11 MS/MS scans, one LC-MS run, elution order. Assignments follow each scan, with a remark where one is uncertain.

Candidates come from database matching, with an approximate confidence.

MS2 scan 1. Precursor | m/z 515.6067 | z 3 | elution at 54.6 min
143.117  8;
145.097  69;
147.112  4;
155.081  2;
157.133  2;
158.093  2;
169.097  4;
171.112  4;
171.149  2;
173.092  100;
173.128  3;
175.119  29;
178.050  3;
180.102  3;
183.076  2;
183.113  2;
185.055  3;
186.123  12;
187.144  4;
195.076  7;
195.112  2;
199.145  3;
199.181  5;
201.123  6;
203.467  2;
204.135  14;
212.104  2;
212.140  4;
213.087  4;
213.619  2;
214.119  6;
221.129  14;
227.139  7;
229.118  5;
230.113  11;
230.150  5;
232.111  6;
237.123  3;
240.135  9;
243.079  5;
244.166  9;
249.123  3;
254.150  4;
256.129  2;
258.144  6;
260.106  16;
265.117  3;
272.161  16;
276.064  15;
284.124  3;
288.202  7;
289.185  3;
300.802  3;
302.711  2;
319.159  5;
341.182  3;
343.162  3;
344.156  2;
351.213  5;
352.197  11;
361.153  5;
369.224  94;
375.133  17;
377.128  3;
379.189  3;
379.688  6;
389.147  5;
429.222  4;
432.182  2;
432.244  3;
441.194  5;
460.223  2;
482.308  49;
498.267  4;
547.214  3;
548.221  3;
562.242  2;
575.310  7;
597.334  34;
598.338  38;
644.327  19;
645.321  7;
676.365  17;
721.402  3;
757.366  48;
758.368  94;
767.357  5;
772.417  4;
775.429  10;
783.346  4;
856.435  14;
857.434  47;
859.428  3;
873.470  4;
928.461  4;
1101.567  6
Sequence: TQNVEVTKPDIDGK via the M+1 peak
Chance of being right: 0.90
Matched peaks:
y1 147.112
y2-H2O 186.123
y2 204.135
b2-H2O 212.104
b2-NH3 213.087
b2 230.113
y3 319.159
b3 344.156
y4 432.244
y6 644.327
y7 772.417
y8-NH3 856.435
y8-NH3 isotope 857.434
y8 873.470
y10 1101.567

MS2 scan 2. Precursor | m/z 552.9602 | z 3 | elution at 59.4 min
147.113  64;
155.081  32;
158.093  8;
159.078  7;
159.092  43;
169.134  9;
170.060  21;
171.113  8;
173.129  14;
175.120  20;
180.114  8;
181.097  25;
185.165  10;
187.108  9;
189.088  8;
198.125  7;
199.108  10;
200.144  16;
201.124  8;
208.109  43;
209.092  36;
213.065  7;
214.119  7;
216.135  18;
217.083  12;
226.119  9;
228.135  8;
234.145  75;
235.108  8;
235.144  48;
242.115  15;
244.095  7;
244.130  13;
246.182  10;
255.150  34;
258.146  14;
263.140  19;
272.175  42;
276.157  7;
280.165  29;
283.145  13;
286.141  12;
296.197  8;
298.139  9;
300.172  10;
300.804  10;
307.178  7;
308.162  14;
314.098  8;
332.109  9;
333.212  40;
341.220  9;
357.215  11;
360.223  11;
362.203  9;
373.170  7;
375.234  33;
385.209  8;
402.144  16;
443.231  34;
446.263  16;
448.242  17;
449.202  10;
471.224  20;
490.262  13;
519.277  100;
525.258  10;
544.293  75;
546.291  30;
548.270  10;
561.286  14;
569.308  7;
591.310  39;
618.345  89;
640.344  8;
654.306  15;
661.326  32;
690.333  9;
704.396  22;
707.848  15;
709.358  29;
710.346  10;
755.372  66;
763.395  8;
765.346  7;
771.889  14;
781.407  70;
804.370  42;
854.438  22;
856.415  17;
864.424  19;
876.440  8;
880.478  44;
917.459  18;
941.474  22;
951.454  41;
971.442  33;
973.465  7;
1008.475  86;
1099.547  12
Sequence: IKDTVKDFYGENVK via the M+1 peak
Chance of being right: 0.90
Matched peaks:
y1 147.113
y2 246.182
b3 357.215
y3 360.223
y5 546.291
y12++ 707.848
y6 709.358
b13++ 755.372
y13-NH3++ 763.395
y13++ 771.889
y7 856.415
y8 971.442
y9 1099.547

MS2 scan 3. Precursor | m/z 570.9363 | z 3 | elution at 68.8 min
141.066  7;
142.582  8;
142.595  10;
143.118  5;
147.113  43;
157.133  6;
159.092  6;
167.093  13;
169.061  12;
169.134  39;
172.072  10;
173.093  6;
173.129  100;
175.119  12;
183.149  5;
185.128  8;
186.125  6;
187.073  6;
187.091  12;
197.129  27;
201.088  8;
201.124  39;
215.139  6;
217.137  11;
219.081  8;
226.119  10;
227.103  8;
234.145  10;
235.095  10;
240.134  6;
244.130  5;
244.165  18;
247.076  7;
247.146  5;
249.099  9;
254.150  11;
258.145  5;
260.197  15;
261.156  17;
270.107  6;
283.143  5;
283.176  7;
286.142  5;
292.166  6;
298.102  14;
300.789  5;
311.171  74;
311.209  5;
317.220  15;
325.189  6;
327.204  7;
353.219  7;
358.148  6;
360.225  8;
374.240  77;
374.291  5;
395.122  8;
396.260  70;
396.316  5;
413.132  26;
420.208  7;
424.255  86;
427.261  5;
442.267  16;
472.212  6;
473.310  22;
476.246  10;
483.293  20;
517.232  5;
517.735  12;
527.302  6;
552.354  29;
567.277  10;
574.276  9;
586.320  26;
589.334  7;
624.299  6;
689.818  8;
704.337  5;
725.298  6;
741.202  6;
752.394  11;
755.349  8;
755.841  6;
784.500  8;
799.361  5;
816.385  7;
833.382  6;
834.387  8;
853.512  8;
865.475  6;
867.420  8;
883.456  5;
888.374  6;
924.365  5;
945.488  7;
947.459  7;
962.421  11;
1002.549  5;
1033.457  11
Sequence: SIMMDGKDVM(ox)PEVNK via the M+1 peak
Chance of being right: 0.98
Matched peaks:
y1 147.113
a2 173.129
b2 201.124
y2-NH3 244.130
y2 261.156
y3 360.225
y5 586.320
y11++ 624.299
y12++ 689.818
y13++ 755.349
y8-CH4SO 883.456
y8 947.459

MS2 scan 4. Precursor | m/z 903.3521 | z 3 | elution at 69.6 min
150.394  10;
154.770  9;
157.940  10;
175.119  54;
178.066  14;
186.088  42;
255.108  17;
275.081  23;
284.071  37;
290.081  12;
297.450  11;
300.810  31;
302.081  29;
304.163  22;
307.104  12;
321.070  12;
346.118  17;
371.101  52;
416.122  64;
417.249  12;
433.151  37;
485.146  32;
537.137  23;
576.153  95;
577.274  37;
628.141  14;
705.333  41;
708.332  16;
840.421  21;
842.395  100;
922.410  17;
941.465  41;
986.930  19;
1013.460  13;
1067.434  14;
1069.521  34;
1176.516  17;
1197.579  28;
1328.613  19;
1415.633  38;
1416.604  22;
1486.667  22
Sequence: C(pyrocam)SANC(cam)C(cam)EDNQASMQQVHQC(cam)IER
Chance of being right: 0.70
Lower-ranked matches: another sequence or form (0.30)
Matched peaks:
y1 175.119
internal-AN 186.088
internal-NC(cam) 275.081
b3-H2O 284.071
internal-C(cam)E 290.081
b3 302.081
y2 304.163
internal-C(cam)C(cam) 321.070
internal-ANC(cam) 346.118
b4 416.122
y3 417.249
internal-SANC(cam) 433.151
b5 576.153
y4 577.274
y5 705.333
y11++ 708.332
y6 842.395
y15++ 922.410
y7 941.465
y16++ 986.930
y8 1069.521
y9 1197.579
y10 1328.613
y11 1415.633
y12 1486.667

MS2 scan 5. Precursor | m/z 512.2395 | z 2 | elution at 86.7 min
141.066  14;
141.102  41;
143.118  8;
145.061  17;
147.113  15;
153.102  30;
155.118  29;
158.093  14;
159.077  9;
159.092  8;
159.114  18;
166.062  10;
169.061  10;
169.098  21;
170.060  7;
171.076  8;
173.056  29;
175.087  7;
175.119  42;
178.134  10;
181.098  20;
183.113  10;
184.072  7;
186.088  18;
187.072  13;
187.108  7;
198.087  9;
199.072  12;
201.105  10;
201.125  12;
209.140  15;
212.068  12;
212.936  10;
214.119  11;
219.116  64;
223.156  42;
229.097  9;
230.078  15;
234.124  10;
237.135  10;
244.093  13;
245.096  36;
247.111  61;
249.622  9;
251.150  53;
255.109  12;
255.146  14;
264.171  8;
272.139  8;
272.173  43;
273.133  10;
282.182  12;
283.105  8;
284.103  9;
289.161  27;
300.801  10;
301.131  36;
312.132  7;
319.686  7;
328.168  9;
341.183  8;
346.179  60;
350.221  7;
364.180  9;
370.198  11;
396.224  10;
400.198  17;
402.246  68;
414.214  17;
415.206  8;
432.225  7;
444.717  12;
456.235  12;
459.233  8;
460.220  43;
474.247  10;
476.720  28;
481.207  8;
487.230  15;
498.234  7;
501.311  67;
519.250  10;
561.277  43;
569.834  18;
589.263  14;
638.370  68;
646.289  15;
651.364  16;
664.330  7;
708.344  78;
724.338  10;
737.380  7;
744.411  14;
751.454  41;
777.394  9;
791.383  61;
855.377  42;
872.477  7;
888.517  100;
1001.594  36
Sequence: APM(ox)FSW(ox)PR
Chance of being right: 0.75
Lower-ranked matches: another sequence or form (0.25)
Matched peaks:
a2 141.102
y1-NH3 158.093
immonium W 159.092
b2 169.098
y1 175.119
y2-NH3 255.146
y4-H2O++ 272.139
y2 272.173
y3-H2O 456.235
y3 474.247
y7++ 476.720
y4 561.277
y5 708.344
y6-CH4SO 791.383
y6 855.377

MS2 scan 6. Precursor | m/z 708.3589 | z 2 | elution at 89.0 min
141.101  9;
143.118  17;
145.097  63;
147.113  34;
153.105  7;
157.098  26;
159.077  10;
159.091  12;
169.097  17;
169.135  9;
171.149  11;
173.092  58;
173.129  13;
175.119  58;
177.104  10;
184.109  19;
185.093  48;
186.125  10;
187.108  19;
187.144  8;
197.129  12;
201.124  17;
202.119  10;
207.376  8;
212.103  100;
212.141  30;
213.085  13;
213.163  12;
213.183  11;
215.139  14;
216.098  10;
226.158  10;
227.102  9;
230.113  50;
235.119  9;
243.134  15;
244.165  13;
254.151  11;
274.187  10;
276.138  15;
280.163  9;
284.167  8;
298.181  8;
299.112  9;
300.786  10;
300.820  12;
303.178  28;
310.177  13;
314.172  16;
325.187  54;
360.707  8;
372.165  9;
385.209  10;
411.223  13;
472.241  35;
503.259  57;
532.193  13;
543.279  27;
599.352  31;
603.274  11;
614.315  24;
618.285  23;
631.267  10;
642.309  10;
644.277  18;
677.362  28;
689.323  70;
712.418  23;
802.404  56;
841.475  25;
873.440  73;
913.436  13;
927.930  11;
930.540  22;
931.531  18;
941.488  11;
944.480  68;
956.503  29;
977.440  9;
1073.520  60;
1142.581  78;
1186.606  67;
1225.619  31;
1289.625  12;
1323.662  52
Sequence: (cam)-ATLEAAIADAEQR
Chance of being right: 0.70
Lower-ranked matches: another sequence or form (0.30)
Matched peaks:
y1 175.119
internal-TL-CO 187.144
internal-TL-H2O 197.129
a2 202.119
b2-H2O 212.103
internal-TL 215.139
b2 230.113
internal-LE 243.134
y2 303.178
internal-LEA 314.172
b3-H2O 325.187
internal-LEAA 385.209
b4 472.241
y4 503.259
b5 543.279
b6 614.315
y5 618.285
y6 689.323
y7 802.404
y8 873.440
y9 944.480
y10 1073.520
y11 1186.606

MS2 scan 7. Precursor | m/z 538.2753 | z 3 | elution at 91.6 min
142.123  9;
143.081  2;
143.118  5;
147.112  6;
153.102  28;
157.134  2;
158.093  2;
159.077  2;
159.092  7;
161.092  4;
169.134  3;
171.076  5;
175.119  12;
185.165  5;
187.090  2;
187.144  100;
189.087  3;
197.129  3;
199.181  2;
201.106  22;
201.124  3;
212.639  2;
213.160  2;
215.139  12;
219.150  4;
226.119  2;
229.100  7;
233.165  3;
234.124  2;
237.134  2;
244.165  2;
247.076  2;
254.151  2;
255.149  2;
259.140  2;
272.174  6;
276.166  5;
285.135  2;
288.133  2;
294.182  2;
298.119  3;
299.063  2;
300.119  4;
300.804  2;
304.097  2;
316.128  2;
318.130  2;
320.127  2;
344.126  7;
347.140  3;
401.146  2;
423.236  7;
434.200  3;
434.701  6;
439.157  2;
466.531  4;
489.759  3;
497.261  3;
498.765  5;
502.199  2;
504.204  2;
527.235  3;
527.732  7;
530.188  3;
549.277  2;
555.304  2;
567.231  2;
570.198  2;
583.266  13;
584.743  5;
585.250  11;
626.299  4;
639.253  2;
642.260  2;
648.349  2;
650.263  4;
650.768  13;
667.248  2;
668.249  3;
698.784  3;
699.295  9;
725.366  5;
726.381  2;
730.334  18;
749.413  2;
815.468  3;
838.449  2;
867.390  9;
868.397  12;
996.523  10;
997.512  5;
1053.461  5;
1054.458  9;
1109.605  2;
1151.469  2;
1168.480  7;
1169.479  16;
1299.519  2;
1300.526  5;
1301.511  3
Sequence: TSEWIGTLVEQH(cam)R
Chance of being right: 0.40
Lower-ranked matches: another sequence or form (0.60)
Matched peaks:
y1-NH3 158.093
immonium W 159.092
a2 161.092
b2-H2O 171.076
y1 175.119
b2 189.087
b3-H2O 300.119
b3 318.130
y8-H2O++ 489.759
y3 497.261
y8++ 498.765
b4 504.204
y9++ 555.304
y4 626.299
y10++ 648.349
y5 725.366
y6 838.449
y8 996.523
y9 1109.605

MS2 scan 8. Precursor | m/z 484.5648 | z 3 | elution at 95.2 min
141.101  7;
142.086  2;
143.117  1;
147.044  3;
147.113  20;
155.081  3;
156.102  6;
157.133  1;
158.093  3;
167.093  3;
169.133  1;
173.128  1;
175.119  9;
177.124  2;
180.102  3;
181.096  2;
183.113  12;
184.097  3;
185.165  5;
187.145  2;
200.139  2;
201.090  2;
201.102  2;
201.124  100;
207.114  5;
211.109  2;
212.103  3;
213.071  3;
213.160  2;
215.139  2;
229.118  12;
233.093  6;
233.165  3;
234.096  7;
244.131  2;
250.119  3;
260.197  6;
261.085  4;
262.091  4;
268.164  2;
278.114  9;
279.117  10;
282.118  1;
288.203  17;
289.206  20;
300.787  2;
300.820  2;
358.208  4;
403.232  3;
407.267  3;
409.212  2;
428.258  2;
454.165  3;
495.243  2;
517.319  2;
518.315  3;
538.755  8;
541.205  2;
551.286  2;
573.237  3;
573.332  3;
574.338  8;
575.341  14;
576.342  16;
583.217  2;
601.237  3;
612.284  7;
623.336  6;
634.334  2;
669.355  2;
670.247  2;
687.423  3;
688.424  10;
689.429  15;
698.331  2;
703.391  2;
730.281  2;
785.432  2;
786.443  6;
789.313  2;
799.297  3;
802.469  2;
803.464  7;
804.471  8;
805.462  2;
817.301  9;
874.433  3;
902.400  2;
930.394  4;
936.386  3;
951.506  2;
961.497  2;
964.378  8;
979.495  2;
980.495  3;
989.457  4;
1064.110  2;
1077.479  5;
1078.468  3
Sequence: DLFSDGH(cam)SEFLK
Chance of being right: 0.75
Lower-ranked matches: another sequence or form (0.25)
Matched peaks:
y1 147.113
a2 201.124
b2-H2O 211.109
b2 229.118
y2 260.197
y3 407.267
y6++ 409.212
internal-SDGH(cam) 454.165
y8++ 495.243
y9++ 538.755
y10++ 612.284
y5 623.336
y7 874.433
y8 989.457

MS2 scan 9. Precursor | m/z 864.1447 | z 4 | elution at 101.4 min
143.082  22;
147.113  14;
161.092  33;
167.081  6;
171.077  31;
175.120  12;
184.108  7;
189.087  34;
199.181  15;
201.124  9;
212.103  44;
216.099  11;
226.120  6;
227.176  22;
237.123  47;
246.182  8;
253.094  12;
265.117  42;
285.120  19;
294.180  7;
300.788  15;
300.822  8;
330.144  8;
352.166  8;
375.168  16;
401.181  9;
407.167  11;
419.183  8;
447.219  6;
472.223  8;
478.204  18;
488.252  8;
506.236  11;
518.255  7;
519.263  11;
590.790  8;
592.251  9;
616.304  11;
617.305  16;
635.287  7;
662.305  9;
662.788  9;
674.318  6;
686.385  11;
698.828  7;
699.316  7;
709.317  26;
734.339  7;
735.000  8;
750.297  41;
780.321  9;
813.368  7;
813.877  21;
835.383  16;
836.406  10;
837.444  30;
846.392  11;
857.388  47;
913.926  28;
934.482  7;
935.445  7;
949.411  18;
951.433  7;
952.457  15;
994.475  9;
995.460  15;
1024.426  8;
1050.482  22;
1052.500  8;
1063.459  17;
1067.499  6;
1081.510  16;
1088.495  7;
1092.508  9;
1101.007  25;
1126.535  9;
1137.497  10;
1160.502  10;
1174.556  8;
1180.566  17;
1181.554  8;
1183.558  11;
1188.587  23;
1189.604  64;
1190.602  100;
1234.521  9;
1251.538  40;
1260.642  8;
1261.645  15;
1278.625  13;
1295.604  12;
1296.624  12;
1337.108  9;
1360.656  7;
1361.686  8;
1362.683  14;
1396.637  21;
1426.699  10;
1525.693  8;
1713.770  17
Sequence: STNPQDHPM(ox)INPNYLSTETDVEDFRQC(cam)VK via the M+2 peak
Chance of being right: 0.90
Matched peaks:
y1 147.113
a2 161.092
b2-H2O 171.077
b2 189.087
y2 246.182
b3-H2O 285.120
internal-M(ox)IN 375.168
internal-PM(ox)IN 472.223
internal-PQDH 478.204
internal-PNYL 488.252
y9++ 590.790
y11++ 698.828
y18+++ 734.339
b7 780.321
b14++ 813.368
y13++ 813.877
y6 837.444
y14++ 857.388
y15++ 913.926
y7-NH3 935.445
y7 952.457
y16++ 995.460
b9 1024.426
y26+++ 1050.482
y17++ 1052.500
y8 1081.510
y27+++ 1088.495
y18-NH3++ 1092.508
y18++ 1101.007
b10 1137.497
y9 1180.566
b11-NH3 1234.521
b11 1251.538
y10 1295.604
y11 1396.637
y12 1525.693
y14 1713.770

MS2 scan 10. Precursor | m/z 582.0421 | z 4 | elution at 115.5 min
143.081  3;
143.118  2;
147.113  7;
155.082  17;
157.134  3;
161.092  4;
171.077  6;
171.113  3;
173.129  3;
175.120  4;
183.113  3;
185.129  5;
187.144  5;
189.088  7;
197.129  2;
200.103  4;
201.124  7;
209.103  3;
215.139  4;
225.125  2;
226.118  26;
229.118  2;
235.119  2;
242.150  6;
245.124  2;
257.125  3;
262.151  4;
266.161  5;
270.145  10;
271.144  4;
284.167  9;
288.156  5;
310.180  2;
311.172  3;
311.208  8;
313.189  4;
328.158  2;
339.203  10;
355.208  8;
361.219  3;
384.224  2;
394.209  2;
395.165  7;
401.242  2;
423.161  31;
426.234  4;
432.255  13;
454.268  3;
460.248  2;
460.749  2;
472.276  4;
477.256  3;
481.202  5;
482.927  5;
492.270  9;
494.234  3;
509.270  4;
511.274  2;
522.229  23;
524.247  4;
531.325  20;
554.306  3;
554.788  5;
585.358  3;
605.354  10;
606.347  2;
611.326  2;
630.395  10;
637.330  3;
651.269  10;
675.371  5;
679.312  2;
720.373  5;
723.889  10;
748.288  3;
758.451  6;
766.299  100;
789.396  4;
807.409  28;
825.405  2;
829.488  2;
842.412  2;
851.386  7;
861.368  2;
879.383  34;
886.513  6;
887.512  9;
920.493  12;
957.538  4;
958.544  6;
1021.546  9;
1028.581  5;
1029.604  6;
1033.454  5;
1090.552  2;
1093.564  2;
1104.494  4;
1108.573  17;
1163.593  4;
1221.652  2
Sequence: (fo)-AADHVEDLPGALSTLSDLHAHK
Chance of being right: 0.85
Lower-ranked matches: another sequence or form (0.15)
Matched peaks:
a2 143.081
y1 147.113
internal-PG 155.082
internal-AL-CO 157.134
internal-ST-CO 161.092
b2 171.077
internal-LS-CO 173.129
internal-LS-H2O 183.113
internal-AL 185.129
internal-TL-CO 187.144
internal-ST 189.088
internal-TL-H2O 197.129
internal-LS 201.124
internal-HA 209.103
internal-TL 215.139
internal-PGA 226.118
internal-VE 229.118
internal-GAL 242.150
y2-H2O 266.161
y2 284.167
internal-LPGA 339.203
y3 355.208
a4 395.165
b4 423.161
internal-PGALS 426.234
y8++ 460.749
internal-DHVE 481.202
y14+++ 482.927
y4 492.270
a5 494.234
y9++ 511.274
b5 522.229
y10++ 554.788
y5 605.354
y11++ 611.326
b6 651.269
y13++ 675.371
y6 720.373
y14++ 723.889
b7-H2O 748.288
b7 766.299
y7-H2O 789.396
y7 807.409
a8 851.386
b8-H2O 861.368
b8 879.383
y8 920.493
y9 1021.546
b10 1033.454
y10-H2O 1090.552
b11 1104.494
y10 1108.573
y11 1221.652

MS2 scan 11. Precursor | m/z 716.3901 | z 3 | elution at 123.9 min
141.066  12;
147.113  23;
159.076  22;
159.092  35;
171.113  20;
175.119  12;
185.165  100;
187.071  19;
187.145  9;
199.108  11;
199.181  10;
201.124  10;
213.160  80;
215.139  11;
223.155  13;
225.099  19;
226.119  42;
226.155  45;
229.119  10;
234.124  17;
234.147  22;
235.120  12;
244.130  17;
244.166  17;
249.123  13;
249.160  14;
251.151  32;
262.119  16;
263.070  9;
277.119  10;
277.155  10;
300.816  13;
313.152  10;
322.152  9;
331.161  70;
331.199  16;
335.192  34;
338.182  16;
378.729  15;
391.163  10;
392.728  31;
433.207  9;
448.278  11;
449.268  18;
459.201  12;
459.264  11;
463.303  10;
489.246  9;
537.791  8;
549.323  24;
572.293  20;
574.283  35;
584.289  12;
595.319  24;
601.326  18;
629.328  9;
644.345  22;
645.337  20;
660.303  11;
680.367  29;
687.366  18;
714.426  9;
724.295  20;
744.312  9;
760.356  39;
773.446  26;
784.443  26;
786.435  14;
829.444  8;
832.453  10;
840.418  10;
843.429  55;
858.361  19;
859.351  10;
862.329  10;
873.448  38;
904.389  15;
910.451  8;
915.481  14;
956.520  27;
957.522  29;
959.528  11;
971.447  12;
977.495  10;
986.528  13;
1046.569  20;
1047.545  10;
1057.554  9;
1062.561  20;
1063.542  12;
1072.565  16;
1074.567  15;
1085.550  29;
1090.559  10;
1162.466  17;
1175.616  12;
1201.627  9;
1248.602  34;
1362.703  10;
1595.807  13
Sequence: IVIHSPHLYEIYMTLTSK via the M+2 peak
Chance of being right: 0.99
Matched peaks:
y1 147.113
y3-H2O++ 159.092
a2 185.165
b2 213.160
y2 234.147
internal-HSP 322.152
y3 335.192
internal-IHS 338.182
b7++ 392.728
y4 448.278
b8++ 449.268
b4 463.303
y5 549.323
b10++ 595.319
y6 680.367
b7 784.443
b14-H2O++ 840.418
y7 843.429
y15++ 910.451
y8 956.520
y8 isotope 957.522
y9 1085.550
y10 1248.602
y13 1595.807

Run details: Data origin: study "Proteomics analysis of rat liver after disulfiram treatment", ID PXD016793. organism=Rattus norvegicus. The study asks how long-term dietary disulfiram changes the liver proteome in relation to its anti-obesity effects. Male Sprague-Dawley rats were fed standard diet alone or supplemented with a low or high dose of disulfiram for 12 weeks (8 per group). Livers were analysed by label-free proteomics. Digested with trypsin. Note that the data were acquired on Q Exactive with HCD fragmentation.